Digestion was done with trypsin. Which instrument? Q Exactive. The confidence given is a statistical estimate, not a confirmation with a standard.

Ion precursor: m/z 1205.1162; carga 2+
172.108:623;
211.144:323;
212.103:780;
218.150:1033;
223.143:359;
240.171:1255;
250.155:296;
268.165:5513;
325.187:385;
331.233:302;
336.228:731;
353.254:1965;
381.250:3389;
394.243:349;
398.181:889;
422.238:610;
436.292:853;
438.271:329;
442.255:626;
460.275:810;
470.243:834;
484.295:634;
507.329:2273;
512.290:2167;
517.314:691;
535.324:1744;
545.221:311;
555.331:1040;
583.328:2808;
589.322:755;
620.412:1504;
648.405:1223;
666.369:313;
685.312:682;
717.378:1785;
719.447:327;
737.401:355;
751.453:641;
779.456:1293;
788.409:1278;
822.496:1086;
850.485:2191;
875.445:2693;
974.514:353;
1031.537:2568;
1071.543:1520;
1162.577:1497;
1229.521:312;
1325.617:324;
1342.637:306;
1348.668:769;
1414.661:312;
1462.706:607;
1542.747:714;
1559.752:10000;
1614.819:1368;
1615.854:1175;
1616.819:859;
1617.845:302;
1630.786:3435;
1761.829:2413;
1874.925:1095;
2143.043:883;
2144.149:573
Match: GPLPGLLMAPNWMGVSAGAEEIAK (confidence 99%)
PTMs: none; Formula: C108H173N27O31S2; Mass error: -2.2 ppm; Explained intensity: 79%; Observed mass: 2408.218 Da; Order not fixed by the main ion series: G1-L3, P4-G5, G18-A19, A23-K24
Peak identities:
172.108:623 [?];
211.144:323 [internal PL];
212.103:780 [internal PN];
218.150:1033 [y2];
223.143:359 [?];
240.171:1255 [a3];
250.155:296 [b3-H2O];
268.165:5513 [b3];
325.187:385 [?];
331.233:302 [y3];
336.228:731 [?];
353.254:1965 [?];
381.250:3389 [internal LPGL];
394.243:349 [a5];
398.181:889 [internal PNW];
422.238:610 [b5];
436.292:853 [?];
438.271:329 [?];
442.255:626 [?];
460.275:810 [y4];
470.243:834 [?];
484.295:634 [?];
507.329:2273 [a6];
512.290:2167 [internal PGLLM];
517.314:691 [b6-H2O];
535.324:1744 [b6];
545.221:311 [?];
555.331:1040 [?];
583.328:2808 [internal PGLLMA];
589.322:755 [y5];
620.412:1504 [a7];
648.405:1223 [b7];
666.369:313 [?];
685.312:682 [internal PNWMGV];
717.378:1785 [y7];
719.447:327 [?];
737.401:355 [?];
751.453:641 [a8];
779.456:1293 [b8];
788.409:1278 [y8];
822.496:1086 [a9];
850.485:2191 [b9];
875.445:2693 [y9];
974.514:353 [y10];
1031.537:2568 [y11];
1071.543:1520 [y21^2+];
1162.577:1497 [y12];
1229.521:312 [?];
1325.617:324 [?];
1342.637:306 [?];
1348.668:769 [y13];
1414.661:312 [?];
1462.706:607 [y14];
1542.747:714 [?];
1559.752:10000 [y15];
1614.819:1368 [?];
1615.854:1175 [?];
1616.819:859 [?];
1617.845:302 [?];
1630.786:3435 [y16];
1761.829:2413 [y17];
1874.925:1095 [y18];
2143.043:883 [?];
2144.149:573 [?]